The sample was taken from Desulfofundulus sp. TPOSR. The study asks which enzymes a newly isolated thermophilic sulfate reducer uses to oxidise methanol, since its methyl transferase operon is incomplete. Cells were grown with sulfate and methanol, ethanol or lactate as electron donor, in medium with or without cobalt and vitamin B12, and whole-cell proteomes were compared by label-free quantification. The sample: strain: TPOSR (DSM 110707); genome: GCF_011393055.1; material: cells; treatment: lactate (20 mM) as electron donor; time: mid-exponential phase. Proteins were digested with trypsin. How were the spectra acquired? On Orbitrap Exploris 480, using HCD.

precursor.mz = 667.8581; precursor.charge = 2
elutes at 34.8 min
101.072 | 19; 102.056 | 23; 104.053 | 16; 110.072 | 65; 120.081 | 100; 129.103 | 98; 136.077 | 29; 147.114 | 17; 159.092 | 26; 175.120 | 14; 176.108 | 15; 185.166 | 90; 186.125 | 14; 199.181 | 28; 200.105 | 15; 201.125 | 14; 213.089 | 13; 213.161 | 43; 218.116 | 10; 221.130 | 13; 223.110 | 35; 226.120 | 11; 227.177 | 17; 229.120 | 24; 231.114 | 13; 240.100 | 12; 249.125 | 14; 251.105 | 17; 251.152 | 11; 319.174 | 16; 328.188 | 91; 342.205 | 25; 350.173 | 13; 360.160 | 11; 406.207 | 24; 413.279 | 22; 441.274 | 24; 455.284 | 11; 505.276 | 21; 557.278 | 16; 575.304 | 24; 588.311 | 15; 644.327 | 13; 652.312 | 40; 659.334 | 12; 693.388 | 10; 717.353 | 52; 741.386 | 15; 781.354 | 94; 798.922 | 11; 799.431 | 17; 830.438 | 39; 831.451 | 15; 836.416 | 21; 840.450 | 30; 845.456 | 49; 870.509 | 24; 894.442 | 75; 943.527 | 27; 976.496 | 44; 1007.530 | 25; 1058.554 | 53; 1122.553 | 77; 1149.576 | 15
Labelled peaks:
175.120	y1 +R
319.174	y3 +GS
406.207	y4 +S
505.276	y5 +V
652.312	y6 +M[Oxidation]
781.354	y7 +E
894.442	y8 +L
1007.530	y9 +L
1122.553	y10 +D
213.161	b2 +VL
328.188	b3 +D
441.274	b4 +L
830.438	b7 +LEM[Oxidation]
588.311	y6-CH4SO
717.353	y7-CH4SO
943.527	y9-CH4SO
1058.554	y10-CH4SO
185.166	a2
413.279	a4
342.205	int LDL
102.056	imm E
104.053	imm M
Candidate: VLDLLEM[Oxidation]VSGSR
Reliability: very high, 99%
Competing matches: -
Modifications: oxidation on M7 | Molecular formula: C56H99N15O20S | Monoisotopic mass: 1333.6912 Da | Error: +7.9 ppm | Share of listed intensity explained: 48% | Bond coverage: 9 of 11 | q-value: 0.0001 | Precursor neutral mass: 1333.702 Da | Order taken from the database: V1-L2, G10-S11